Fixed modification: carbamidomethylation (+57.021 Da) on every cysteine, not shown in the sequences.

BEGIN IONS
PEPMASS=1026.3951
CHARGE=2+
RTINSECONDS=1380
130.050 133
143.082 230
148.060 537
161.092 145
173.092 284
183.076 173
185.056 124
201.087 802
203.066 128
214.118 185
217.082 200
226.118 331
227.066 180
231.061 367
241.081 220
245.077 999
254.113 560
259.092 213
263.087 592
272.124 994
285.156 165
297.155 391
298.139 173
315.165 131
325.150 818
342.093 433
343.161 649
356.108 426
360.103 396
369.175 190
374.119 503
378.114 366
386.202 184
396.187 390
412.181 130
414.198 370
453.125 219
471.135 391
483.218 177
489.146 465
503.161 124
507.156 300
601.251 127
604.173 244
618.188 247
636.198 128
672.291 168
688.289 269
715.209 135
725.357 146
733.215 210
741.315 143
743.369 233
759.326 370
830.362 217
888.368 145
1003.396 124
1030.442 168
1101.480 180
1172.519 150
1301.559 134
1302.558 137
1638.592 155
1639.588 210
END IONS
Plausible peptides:
  EAAAASK[GG]GDDAAEDEEDDE	0.99
PTMs: a diglycine remnant of ubiquitin on K7
Chemical formula: C78H118N22O43
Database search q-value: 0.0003
Organism: Phaffia rhodozyma
Neutral mass: 2050.776 Da
Order not fixed by the main ion series: E1-A2, S6-K7, G8-D10
Ions assigned: 148.060 y1, 263.087 y2, 378.114 y3, 507.156 y4, 636.198 y5, 1638.592 y14, 201.087 b2, 272.124 b3, 343.161 b4, 414.198 b5, 743.369 b7, 1030.442 b10, 1101.480 b11, 1172.519 b12, 1301.559 b13, 130.050 y1-18, 245.077 y2-18, 360.103 y3-18, 489.146 y4-18, 618.188 y5-18, 733.215 y6-18, 183.076 b2-18, 254.113 b3-18, 325.150 b4-18, 396.187 b5-18, 483.218 b6-18, 725.357 b7-18, 173.092 a2, 315.165 a4, 386.202 a5, 143.082 internal AA, 203.066 internal DD-28, 214.118 internal AAA, 231.061 internal DD, 241.081 internal EE-18, 259.092 internal EE, 285.156 internal AAAA, 356.108 internal EDE-18, 374.119 internal EDE, 503.161 internal EDEE, 1302.558 b13+i, 1639.588 y14+i

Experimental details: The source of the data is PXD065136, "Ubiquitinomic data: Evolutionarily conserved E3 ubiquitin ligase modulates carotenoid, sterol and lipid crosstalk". Sample from Phaffia rhodozyma. Recorded for this sample: strain: CBS 6938; material: cells; time: 12 h culture; extract: K-ε-GG ubiquitin remnant peptide enrichment. The proteins underwent trypsin digestion. Fragmentation by HCD; spectra measured on Q Exactive HF-X.